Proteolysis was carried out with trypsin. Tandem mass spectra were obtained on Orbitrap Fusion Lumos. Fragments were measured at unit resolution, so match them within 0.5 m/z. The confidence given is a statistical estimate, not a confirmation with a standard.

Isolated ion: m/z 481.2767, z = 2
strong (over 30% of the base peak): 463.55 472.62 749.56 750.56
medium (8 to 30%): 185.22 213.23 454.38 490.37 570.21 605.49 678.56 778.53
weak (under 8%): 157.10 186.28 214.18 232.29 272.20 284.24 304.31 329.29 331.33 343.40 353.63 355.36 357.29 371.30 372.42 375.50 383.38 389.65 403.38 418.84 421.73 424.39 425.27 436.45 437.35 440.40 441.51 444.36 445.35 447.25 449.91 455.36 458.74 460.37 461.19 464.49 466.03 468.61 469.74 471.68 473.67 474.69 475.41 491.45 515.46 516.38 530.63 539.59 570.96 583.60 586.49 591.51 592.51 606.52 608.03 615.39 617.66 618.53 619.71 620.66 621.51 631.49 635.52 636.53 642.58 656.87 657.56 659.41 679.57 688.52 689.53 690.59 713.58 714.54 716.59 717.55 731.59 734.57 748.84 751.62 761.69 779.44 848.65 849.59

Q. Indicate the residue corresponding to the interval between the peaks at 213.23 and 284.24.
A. With a residue mass of 71.04, alanine (A) matches the gap of 71.01.

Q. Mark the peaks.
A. 749.56 = y7, 472.62 = precursor-H2O^2, 750.56 = y7+i, 490.37 = y4, 213.23 = b2, 678.56 = y6, 454.38 = b5-H2O, 185.22 = a2, 591.51 = y5, 679.57 = y6+i, 491.45 = y4+i, 284.24 = b3, 371.30 = b4, 716.59 = b7, 731.59 = y7-H2O, 455.36 = b5-H2O+i, 717.55 = b7+i, 372.42 = b4+i

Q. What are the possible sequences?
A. LVASTPFAR
Match confidence: confident

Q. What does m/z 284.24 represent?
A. The ion b3 accounts for m/z 284.24: the first 3 residues (LVA), charge 1+.